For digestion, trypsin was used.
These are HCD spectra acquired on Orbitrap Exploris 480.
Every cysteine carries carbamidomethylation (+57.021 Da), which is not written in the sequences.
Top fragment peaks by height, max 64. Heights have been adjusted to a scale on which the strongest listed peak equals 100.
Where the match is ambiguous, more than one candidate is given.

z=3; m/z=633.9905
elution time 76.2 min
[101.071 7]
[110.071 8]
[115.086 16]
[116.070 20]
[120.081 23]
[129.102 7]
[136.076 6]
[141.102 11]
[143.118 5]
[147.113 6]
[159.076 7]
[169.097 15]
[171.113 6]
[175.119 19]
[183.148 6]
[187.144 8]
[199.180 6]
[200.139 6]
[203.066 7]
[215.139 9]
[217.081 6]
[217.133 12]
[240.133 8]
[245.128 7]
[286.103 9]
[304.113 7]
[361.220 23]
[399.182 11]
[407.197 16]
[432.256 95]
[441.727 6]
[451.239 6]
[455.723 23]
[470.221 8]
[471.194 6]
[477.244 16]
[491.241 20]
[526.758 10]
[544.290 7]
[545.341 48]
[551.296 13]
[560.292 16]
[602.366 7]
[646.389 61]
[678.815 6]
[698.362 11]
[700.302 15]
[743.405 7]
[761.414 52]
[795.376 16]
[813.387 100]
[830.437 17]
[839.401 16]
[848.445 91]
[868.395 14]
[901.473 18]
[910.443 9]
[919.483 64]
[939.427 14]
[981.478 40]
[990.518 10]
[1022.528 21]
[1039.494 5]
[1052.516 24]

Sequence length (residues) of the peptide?
A total of 19 residues.

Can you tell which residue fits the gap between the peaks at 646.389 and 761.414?
The step is 115.025; aspartate (D) has residue mass 115.027 and matches it.

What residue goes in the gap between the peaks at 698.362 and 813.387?
The spacing comes out at 115.025. That corresponds to aspartate (D), residue mass 115.027.

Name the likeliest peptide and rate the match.
* LGATHAFDPAASDTIASVR | secure

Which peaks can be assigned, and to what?
175.119 → y1
361.220 → y3
432.256 → y4
545.341 → y5
646.389 → y6
761.414 → y7
848.445 → y8
919.483 → y9
990.518 → y10
544.290 → y11^2+
171.113 → b2
551.296 → b6
698.362 → b7
813.387 → b8
407.197 → b8^2+
910.443 → b9
455.723 → b9^2+
981.478 → b10
491.241 → b10^2+
1052.516 → b11
526.758 → b11^2+
743.405 → y7-H2O
830.437 → y8-H2O
901.473 → y9-H2O
451.239 → y9-H2O^2+
795.376 → b8-H2O
143.118 → a2
141.102 → internal PA-CO
159.076 → internal AS
169.097 → internal PA
187.144 → internal TI-CO
203.066 → internal SD
215.139 → internal TI
217.081 → internal DT
240.133 → internal PAA
286.103 → internal SDT-H2O
304.113 → internal SDT
110.071 → imm. H
120.081 → imm. F

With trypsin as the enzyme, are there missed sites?
None.

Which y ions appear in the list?
y1, y3, y4, y5, y6, y7, y8, y9, y10 and y11.

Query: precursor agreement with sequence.
theoretical_mz=633.9902; error=+0.5 ppm.

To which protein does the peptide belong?
Alcohol dehydrogenase (RL0651, Q1MLK8, Rhizobium johnstonii), residues 203 to 221; number of other genes with the same peptide: 1.